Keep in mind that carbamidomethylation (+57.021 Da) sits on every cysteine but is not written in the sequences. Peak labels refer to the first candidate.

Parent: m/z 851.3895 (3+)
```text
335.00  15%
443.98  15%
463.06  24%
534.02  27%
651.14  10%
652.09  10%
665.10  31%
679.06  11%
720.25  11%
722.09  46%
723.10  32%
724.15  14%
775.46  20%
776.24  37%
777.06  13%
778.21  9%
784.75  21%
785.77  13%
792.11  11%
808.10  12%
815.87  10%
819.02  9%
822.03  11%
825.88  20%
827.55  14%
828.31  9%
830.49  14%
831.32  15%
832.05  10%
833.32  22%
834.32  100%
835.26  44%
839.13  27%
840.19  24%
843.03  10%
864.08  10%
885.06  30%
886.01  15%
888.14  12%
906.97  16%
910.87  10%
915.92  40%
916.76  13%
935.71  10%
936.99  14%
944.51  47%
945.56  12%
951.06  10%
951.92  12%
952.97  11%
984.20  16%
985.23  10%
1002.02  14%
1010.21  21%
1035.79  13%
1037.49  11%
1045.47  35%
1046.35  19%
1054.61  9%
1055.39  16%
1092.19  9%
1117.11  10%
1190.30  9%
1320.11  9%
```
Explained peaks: 335.00 = y_2 | 463.06 = y_3 | 534.02 = y_4 | 665.10 = y_5 | 722.09 = y_6 | 885.06 = y_7 | 984.20 = y_8 | 1117.11 = y_20²⁺ | 651.14 = b_6 | 784.75 = b_15²⁺ | 834.32 = b_16²⁺ | 915.92 = b_17²⁺ | 944.51 = b_18²⁺ | 1045.47 = b_20²⁺ | 886.01 = y_7 M+1 | 985.23 = y_8 M+1
Candidates, best first:
* FATFIASSNGNDETIVYGMAQCR	90%
Precursor mass error: -0.2 ppm; Matched intensity: 40%; Bond coverage: 9 of 22

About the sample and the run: The peptides come from proteins digested with trypsin. Acquired with CID fragmentation. The fragment scans are low resolution (about ±0.5 m/z).